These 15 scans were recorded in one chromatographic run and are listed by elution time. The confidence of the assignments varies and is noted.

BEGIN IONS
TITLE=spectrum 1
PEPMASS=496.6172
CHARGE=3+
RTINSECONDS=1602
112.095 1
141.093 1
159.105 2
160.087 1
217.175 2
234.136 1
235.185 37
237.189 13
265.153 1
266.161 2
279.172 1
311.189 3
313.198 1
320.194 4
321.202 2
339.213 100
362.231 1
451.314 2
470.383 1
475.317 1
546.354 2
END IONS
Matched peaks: 362.231 b1, 451.314 y1, 475.317 b2, 546.354 b3
Leading candidate: (+304.21)-GLAVDM(+15.99)EK(+304.21) selected as M+1
Confidence in the match: 0.55
Runners-up: something else, probability 0.45

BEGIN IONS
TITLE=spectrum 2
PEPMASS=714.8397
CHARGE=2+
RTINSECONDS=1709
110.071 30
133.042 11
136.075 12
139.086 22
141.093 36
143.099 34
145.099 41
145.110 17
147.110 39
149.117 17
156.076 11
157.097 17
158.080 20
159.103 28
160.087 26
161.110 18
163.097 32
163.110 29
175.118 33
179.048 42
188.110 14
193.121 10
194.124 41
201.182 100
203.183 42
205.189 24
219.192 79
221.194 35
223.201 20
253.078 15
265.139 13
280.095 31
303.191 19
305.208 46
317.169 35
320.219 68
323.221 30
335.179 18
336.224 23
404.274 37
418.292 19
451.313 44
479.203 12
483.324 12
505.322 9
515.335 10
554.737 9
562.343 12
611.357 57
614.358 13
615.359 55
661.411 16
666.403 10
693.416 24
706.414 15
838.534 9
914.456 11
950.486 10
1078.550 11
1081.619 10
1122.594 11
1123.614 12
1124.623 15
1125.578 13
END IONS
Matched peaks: 133.042 imm C(cam), 179.048 y1, 280.095 y2, 305.208 tag ion, 404.274 b1, 505.322 b2, 562.343 b3, 661.411 b4, 950.486 b6, 1078.550 b8
Leading candidate: (+304.21)-VTGVC(+57.02)EAGATC(+57.02)
Confidence in the match: 0.90
Mods: an iTRAQ 8-plex tag on the N-terminus, carbamidomethylation on C5 and carbamidomethylation on C11 | Molecular formula: C50[13C]7H97N16[15N]O21S2 | Cleavages seen: 8 of 10 | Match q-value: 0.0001

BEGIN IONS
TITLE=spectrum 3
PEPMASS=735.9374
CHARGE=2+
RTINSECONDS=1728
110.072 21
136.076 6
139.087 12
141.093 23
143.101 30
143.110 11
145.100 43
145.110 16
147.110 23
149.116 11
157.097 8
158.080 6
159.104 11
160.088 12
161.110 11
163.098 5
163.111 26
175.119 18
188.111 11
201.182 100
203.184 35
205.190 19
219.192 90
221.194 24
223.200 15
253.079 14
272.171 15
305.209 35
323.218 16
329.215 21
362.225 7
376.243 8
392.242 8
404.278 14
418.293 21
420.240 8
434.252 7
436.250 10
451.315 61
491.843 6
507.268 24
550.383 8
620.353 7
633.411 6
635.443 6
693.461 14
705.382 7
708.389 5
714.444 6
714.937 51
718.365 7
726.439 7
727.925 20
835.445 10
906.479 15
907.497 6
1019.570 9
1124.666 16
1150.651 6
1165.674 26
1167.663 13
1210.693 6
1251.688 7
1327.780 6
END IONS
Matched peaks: 305.209 tag ion, 392.242 b1, 451.315 y1, 507.268 b2, 620.353 b3, 635.443 y3, 726.439 precursor-H2O++, 835.445 b6, 906.479 b7, 1019.570 b8
Leading candidate: (+304.21)-SDLSGAALK(+304.21) selected as M+1
Confidence in the match: 0.70
Runners-up: something else, probability 0.30

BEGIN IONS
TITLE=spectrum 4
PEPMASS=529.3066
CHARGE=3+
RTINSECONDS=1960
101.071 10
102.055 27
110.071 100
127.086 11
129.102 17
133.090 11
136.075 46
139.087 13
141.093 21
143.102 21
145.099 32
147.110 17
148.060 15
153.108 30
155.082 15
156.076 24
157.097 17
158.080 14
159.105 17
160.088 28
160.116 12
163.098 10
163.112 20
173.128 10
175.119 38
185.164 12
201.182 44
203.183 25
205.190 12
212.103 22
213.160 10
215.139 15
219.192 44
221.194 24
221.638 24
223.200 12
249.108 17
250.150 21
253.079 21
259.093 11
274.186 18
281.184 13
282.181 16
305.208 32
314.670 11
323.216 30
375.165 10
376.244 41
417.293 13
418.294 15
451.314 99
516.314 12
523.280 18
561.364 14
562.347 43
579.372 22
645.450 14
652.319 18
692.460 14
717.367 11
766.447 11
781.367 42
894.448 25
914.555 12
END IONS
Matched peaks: 101.071 imm Q, 102.055 imm E, 305.208 tag ion, 376.244 b1, 451.314 y1, 523.280 b2, 561.364 y2-H2O, 562.347 y2-NH3, 579.372 y2, 652.319 b3, 692.460 y3, 717.367 b4-CH4SO, 781.367 b4, 894.448 b5
Leading candidate: (+304.21)-AM(+15.99)EELLQK(+304.21)
Confidence in the match: 0.99
Mods: an iTRAQ 8-plex tag on the N-terminus, oxidation on M2 and an iTRAQ 8-plex tag on K8 | Molecular formula: C55[13C]14H120N16[15N]2O21S | Cleavages seen: 7 of 7 | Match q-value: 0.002

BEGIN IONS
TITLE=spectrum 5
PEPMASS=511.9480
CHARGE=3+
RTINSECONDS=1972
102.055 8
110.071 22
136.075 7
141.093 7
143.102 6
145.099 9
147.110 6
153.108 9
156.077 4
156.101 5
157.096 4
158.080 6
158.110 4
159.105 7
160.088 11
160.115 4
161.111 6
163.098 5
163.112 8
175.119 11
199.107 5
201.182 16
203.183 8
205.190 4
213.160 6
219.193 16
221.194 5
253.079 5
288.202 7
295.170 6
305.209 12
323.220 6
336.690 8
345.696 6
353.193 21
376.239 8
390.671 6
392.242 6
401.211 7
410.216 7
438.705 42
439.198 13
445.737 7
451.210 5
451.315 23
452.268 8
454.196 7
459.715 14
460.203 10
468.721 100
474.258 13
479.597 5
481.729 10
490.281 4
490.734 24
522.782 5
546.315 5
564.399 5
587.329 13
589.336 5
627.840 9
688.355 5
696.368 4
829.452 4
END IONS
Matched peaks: 102.055 imm E, 305.209 tag ion, 353.193 b3++, 474.258 b5++, 490.281 y4, 522.782 b6++, 587.329 y5, 688.355 b3-NH3, 829.452 y7
Leading candidate: (+304.21)-REDLEPFARP
Confidence in the match: 0.35
Runners-up: something else, probability 0.65

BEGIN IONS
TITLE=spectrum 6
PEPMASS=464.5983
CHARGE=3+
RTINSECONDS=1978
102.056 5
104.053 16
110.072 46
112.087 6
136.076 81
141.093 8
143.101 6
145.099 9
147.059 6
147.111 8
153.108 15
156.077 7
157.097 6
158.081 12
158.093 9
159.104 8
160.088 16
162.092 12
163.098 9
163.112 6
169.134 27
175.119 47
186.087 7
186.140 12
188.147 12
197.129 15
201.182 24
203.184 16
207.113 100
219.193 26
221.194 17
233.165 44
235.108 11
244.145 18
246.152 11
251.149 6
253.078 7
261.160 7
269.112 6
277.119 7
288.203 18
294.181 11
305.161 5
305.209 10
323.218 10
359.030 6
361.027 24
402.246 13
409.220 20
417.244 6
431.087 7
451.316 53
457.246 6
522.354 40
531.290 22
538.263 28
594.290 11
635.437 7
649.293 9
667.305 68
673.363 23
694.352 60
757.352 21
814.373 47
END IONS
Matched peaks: 136.076 imm Y, 158.093 a2, 186.087 b2, 451.316 y1, 522.354 y2, 594.290 b6, 635.437 y3, 757.352 b7
Leading candidate: ANDPPVYLAK(+304.21)
Confidence in the match: 0.70
Runners-up: something else, probability 0.30

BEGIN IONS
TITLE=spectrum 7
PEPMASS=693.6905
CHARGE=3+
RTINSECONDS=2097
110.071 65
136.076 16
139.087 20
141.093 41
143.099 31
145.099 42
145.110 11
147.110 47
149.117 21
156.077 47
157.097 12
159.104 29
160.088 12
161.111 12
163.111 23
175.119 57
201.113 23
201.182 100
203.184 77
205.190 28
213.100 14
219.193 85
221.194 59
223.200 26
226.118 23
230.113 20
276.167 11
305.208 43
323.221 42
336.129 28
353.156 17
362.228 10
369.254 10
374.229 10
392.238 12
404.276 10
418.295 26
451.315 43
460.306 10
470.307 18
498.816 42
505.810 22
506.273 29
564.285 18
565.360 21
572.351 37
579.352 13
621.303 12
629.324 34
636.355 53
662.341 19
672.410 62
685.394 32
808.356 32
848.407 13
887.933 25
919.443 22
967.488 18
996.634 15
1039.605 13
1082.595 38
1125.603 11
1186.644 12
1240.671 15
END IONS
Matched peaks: 175.119 y1, 276.167 y2, 392.238 b1, 506.273 y4, 564.285 b3, 621.303 y5, 636.355 y8++, 808.356 b5
Leading candidate: (+304.21)-SGDEN(+0.98)AFK(+304.21)DMVTR
Confidence in the match: 0.80
Runners-up: something else, probability 0.20

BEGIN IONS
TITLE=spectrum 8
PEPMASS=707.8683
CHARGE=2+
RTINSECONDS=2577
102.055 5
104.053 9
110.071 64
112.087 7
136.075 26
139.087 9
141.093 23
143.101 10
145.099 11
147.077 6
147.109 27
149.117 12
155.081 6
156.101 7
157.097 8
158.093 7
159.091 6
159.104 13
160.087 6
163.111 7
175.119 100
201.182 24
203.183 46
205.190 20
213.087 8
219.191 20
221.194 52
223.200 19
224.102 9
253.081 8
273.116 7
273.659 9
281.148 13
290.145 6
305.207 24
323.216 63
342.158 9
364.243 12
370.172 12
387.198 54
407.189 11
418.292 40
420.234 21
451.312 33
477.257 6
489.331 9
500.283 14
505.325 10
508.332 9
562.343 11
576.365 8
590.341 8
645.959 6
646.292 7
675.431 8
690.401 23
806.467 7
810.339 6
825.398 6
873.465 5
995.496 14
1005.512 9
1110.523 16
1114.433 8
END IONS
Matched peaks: 104.053 imm M, 112.087 imm R-NH3, 136.075 imm Y, 158.093 y1-NH3, 175.119 y1, 273.116 y2-NH3, 290.145 y2, 420.234 b1, 477.257 b2, 562.343 a3, 590.341 b3, 825.398 y7, 873.465 b6-H2O, 995.496 y9
Leading candidate: (+304.21)-DGILGMAYDR
Confidence in the match: 0.98
Mods: an iTRAQ 8-plex tag on the N-terminus | Molecular formula: C54[13C]7H99N16[15N]O19S | Cleavages seen: 5 of 9 | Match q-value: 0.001

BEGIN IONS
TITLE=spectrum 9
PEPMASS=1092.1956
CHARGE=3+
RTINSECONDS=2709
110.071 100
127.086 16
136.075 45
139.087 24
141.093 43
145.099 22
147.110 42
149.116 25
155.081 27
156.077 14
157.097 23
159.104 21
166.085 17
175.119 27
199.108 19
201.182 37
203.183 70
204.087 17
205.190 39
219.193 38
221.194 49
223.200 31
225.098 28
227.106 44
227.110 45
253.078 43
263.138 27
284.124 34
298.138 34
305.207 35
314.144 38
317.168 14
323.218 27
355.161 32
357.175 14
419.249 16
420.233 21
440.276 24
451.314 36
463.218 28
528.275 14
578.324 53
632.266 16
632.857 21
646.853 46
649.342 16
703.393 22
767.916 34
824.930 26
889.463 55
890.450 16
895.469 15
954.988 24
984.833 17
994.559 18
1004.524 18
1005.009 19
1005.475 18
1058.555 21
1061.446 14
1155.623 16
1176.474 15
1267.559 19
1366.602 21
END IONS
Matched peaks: 110.071 imm H, 227.110 y2, 314.144 y3, 357.175 int. LEN, 528.275 y5, 578.324 b5++, 646.853 b6++, 703.393 b7++, 767.916 b8++, 824.930 b9++, 889.463 b10++, 954.988 b11++, 1004.524 b12++, 1005.475 y9, 1155.623 b5, 1267.559 y11, 1366.602 y12
Leading candidate: (+304.21)-K(+304.21)STDDHLENEMVFDSNFETLSHA
Confidence in the match: 0.99
Mods: an iTRAQ 8-plex tag on the N-terminus and an iTRAQ 8-plex tag on K1 | Molecular formula: C127[13C]14H216N36[15N]2O49S | Cleavages seen: 12 of 22 | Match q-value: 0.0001

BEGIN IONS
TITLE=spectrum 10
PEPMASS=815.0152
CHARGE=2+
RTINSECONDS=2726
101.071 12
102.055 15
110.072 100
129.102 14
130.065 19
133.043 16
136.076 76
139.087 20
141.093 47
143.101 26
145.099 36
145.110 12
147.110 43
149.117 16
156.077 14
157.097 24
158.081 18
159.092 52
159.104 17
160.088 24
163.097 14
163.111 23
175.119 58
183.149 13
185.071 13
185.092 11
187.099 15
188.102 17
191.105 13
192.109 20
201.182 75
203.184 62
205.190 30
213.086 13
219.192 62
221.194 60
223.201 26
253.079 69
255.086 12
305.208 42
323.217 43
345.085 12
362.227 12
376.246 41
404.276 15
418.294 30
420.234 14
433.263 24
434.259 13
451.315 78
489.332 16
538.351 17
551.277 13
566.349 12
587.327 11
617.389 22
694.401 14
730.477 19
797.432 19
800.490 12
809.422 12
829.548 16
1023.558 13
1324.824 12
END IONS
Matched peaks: 101.071 imm Q, 136.076 imm Y, 376.246 b1, 451.315 y1, 489.332 b2, 538.351 y2, 617.389 b3, 730.477 b4, 800.490 y4, 829.548 b5
Leading candidate: (+304.21)-ALQLVYVSK(+304.21)
Confidence in the match: 0.99
Mods: an iTRAQ 8-plex tag on the N-terminus and an iTRAQ 8-plex tag on K9 | Molecular formula: C62[13C]14H129N17[15N]2O19 | Cleavages seen: 7 of 8 | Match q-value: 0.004

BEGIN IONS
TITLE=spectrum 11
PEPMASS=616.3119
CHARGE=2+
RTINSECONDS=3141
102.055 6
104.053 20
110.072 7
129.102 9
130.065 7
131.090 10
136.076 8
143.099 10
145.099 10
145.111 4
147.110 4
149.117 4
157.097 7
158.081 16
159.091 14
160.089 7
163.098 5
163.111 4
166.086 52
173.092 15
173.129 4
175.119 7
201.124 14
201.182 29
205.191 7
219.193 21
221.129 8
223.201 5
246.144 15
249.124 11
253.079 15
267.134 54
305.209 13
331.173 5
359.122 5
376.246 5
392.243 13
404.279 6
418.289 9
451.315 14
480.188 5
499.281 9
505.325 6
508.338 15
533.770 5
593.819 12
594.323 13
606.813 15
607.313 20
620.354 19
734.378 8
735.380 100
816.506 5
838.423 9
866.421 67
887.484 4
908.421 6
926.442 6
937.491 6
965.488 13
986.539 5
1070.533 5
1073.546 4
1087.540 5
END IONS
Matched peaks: 104.053 imm M, 166.086 y1, 173.129 int. VT-CO, 201.124 int. VT, 249.124 y2-H2O, 267.134 y2, 392.243 b1, 505.325 b2, 620.354 b3, 735.380 b4, 838.423 a5, 866.421 b5, 937.491 a6, 965.488 b6
Leading candidate: (+304.21)-SLDDMVTF
Confidence in the match: 0.99
Mods: an iTRAQ 8-plex tag on the N-terminus | Molecular formula: C47[13C]7H86N11[15N]O18S | Cleavages seen: 7 of 7 | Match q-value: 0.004

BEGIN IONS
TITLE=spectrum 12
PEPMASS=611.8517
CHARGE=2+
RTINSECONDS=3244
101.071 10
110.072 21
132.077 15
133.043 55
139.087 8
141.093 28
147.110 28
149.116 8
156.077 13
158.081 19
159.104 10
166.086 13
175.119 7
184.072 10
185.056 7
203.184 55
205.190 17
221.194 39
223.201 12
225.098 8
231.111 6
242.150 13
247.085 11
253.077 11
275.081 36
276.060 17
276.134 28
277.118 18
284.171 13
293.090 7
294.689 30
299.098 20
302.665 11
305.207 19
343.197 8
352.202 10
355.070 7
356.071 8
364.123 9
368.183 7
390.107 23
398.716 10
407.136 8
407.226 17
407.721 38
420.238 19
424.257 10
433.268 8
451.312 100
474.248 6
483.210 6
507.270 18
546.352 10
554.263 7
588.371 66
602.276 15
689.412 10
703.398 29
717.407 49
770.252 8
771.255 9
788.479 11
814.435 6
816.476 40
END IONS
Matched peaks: 101.071 imm Q, 166.086 y1, 276.134 y2-H2O, 277.118 y2-NH3, 407.226 y3, 420.238 b1, 507.270 b2, 689.412 a4, 717.407 b4, 788.479 a5, 816.476 b5
Leading candidate: (+304.21)-DSPLVIQF
Confidence in the match: 0.50
Runners-up: something else, probability 0.50

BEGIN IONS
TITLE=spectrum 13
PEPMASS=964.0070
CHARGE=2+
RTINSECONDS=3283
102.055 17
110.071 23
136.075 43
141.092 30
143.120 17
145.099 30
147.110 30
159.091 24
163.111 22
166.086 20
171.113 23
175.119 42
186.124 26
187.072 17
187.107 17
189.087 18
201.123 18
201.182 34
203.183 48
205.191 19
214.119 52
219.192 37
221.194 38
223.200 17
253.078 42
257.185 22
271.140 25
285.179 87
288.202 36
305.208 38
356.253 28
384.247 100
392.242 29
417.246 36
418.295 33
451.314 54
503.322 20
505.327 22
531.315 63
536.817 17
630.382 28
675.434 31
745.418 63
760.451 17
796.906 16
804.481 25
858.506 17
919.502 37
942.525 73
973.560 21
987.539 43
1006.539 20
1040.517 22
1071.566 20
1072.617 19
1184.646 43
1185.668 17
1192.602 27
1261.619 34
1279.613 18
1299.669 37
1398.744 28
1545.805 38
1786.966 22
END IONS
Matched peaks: 102.055 imm E, 166.086 y1, 392.242 b1, 505.327 b2, 675.434 b4, 804.481 b5, 919.502 b6, 1006.539 b7, 1192.602 b9, 1261.619 b10-H2O, 1279.613 b10
Leading candidate: (+304.21)-SLGLEDSGESVNVGLF
Confidence in the match: 0.90
Mods: an iTRAQ 8-plex tag on the N-terminus | Molecular formula: C77[13C]7H135N20[15N]O30 | Cleavages seen: 9 of 15 | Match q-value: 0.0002

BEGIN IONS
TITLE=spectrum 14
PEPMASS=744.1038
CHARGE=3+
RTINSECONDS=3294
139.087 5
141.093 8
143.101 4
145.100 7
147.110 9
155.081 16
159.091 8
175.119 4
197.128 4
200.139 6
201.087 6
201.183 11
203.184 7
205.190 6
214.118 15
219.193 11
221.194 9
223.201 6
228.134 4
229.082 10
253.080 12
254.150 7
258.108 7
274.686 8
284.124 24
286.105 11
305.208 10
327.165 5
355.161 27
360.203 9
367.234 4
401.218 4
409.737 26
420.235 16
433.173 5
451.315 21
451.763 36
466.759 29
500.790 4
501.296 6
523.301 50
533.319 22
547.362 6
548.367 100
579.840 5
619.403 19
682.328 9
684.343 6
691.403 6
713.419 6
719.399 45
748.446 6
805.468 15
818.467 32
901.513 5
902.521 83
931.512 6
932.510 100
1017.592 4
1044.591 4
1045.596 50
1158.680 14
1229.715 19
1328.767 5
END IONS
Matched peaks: 155.081 int. PG, 159.091 imm W, 197.128 int. VP, 200.139 int. NI-CO, 201.087 int. EA, 214.118 int. VN, 228.134 int. NI, 254.150 int. VPG, 258.108 int. GEA, 274.686 y2++, 284.124 int. PGE, 305.208 tag ion, 355.161 int. PGEA, 420.235 b1, 451.315 y1, 451.763 y6++, 501.296 y7++, 533.319 b2, 548.367 y2, 619.403 y3, 691.403 a3, 719.399 b3, 748.446 y4, 805.468 y5, 818.467 b4, 902.521 y6, 932.510 b5, 1017.592 a6, 1045.596 b6, 1158.680 b7, 1229.715 b8, 1328.767 b9
Leading candidate: (+304.21)-DLWVNILAVPGEAPK(+304.21)
Confidence in the match: 0.99
Mods: an iTRAQ 8-plex tag on the N-terminus and an iTRAQ 8-plex tag on K15 | Molecular formula: C90[13C]14H168N24[15N]2O27 | Cleavages seen: 14 of 14 | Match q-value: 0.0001

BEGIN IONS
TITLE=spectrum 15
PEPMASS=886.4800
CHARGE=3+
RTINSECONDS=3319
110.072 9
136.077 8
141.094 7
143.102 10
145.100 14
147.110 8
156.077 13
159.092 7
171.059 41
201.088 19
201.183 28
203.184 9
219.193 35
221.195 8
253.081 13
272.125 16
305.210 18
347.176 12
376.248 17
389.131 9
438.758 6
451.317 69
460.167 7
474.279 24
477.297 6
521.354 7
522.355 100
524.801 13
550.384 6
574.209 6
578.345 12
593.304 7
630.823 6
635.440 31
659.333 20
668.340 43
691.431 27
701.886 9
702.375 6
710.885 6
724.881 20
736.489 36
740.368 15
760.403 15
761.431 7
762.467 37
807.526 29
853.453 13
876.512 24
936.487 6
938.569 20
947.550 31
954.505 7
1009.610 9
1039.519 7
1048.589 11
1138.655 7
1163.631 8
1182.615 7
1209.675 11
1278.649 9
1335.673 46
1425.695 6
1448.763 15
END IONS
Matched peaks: 201.088 int. AE, 272.125 int. AEA, 376.248 b1, 389.131 int. TDDG, 451.317 y1, 477.297 b2, 522.355 y2, 578.345 b3, 635.440 y3, 691.431 b4, 736.489 y4, 762.467 b5, 807.526 y5, 876.512 b6, 938.569 y6, 947.550 b7, 1009.610 y7, 1048.589 b8, 1138.655 y8, 1163.631 b9, 1209.675 y9, 1278.649 b10, 1335.673 b11, 1448.763 b12
Leading candidate: (+304.21)-ATTLANATDDGIAEAMATIAK(+304.21)
Confidence in the match: 0.99
Mods: an iTRAQ 8-plex tag on the N-terminus and an iTRAQ 8-plex tag on K21 | Molecular formula: C99[13C]14H193N29[15N]2O39S | Cleavages seen: 20 of 20 | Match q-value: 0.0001

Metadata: The biological source of the sample is Penaeus vannamei. Experimental condition: material: hepatopancreas; treatment: white spot syndrome virus infection; time: 12 h post infection. Enzymatic digestion was performed using trypsin. Mass spectrometer used: Q Exactive HF.